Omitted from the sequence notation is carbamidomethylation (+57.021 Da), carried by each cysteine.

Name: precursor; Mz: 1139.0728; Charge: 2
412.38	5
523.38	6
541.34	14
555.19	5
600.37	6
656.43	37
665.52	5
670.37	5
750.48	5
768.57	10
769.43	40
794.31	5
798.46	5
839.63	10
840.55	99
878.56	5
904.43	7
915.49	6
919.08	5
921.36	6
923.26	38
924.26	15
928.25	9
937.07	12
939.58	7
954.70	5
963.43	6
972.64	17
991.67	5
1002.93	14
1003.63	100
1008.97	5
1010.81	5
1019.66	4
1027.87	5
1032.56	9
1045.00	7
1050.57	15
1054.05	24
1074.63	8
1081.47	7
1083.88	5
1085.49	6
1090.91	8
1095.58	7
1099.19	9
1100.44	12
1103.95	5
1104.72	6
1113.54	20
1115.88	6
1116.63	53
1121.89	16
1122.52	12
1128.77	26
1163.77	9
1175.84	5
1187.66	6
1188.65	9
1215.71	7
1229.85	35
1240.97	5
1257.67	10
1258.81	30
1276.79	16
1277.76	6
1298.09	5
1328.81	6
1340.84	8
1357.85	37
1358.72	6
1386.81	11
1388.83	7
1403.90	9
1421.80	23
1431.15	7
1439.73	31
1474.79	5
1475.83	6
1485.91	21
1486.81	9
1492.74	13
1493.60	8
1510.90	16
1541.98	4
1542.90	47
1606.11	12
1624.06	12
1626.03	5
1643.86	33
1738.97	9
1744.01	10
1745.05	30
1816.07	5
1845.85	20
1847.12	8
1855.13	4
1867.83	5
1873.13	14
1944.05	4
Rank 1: AYVVPMMVEEPSVVAAASYGAK(+8) 30%; or other 70%
Marked peaks:
923.26 → y18^2+
972.64 → y19^2+
1103.95 → y21^2+
1128.77 → y12
1257.67 → y13
1386.81 → y14
1485.91 → y15
1486.81 → y15 M+1
1745.05 → b17
1944.05 → y19

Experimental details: The sample was prepared from Staphylococcus aureus subsp. aureus str. Newman. Protease: trypsin. Fragmentation = CID. Fragment m/z values are accurate only to about 0.5.